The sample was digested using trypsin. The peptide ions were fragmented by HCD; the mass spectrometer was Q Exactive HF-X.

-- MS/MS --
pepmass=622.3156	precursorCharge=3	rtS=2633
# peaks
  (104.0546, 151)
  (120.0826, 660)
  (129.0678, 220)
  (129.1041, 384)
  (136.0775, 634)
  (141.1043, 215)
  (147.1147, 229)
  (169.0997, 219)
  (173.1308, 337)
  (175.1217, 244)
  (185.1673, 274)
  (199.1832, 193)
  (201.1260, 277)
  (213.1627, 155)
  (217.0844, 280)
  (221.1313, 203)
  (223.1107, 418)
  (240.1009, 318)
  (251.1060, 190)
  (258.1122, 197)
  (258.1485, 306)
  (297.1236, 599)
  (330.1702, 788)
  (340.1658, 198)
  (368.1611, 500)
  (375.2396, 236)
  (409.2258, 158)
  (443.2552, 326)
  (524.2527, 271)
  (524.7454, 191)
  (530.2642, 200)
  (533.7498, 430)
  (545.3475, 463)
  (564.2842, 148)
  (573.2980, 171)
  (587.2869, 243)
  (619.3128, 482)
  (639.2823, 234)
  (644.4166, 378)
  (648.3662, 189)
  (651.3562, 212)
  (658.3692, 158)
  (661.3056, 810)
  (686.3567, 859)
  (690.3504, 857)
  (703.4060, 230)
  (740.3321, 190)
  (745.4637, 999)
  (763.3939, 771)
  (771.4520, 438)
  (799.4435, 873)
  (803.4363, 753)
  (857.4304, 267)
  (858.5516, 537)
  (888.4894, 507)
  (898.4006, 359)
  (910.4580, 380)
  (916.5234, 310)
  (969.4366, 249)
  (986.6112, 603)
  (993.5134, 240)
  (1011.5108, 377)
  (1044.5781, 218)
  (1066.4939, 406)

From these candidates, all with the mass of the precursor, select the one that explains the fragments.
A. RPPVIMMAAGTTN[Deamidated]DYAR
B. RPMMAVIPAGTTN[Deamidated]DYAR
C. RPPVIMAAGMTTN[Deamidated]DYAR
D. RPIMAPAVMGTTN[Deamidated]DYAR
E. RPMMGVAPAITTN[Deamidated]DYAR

Choice B, RPMMAVIPAGTTN[Deamidated]DYAR.

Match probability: 99%
Fragment ions: 104.0546 immonium M, 136.0775 immonium Y, 175.1217 y1, 409.2258 y3, 524.2527 y4, 524.7454 y10-H2O++, 533.7498 y10++, 587.2869 b5, 639.2823 y5, 686.3567 b6, 740.3321 y6, 771.4520 a7, 799.4435 b7, 898.4006 y8, 969.4366 y9, 1066.4939 y10